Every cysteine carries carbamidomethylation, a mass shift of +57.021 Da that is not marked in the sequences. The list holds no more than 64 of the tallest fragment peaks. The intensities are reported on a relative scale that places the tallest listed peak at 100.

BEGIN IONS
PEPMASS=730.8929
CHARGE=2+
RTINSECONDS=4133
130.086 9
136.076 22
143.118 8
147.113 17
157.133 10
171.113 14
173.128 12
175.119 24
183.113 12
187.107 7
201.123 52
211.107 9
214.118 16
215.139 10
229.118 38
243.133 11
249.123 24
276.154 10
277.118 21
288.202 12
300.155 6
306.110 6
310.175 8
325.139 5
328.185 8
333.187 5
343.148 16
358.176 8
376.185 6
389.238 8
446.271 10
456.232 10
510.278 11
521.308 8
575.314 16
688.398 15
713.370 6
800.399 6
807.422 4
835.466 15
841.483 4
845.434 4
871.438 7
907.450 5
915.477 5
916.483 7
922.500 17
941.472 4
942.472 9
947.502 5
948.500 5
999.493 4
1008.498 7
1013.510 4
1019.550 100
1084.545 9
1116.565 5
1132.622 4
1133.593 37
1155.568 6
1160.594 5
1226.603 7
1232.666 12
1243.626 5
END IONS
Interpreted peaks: 175.119 [y1]; 333.187 [y3]; 446.271 [y4]; 575.314 [y5]; 688.398 [y6]; 835.466 [y7]; 922.500 [y8]; 1019.550 [y9]; 510.278 [y9^2+]; 1133.593 [y10]; 1232.666 [y11]; 229.118 [b2]; 328.185 [b3]; 1116.565 [y10-NH3]; 211.107 [b2-H2O]; 310.175 [b3-H2O]; 201.123 [a2]; 214.118 [int VN]; 215.139 [int LT]; 243.133 [int IE]
Best match: EVVNPSFIELTGR 0.99
PTMs: none | Chemical formula: C65H105N17O21 | Theoretical neutral mass: 1459.7671 Da | Precursor error: +2.8 ppm | Share of listed intensity explained: 53% | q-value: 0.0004

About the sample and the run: The proteins had been digested by trypsin. These spectra were measured on Q Exactive.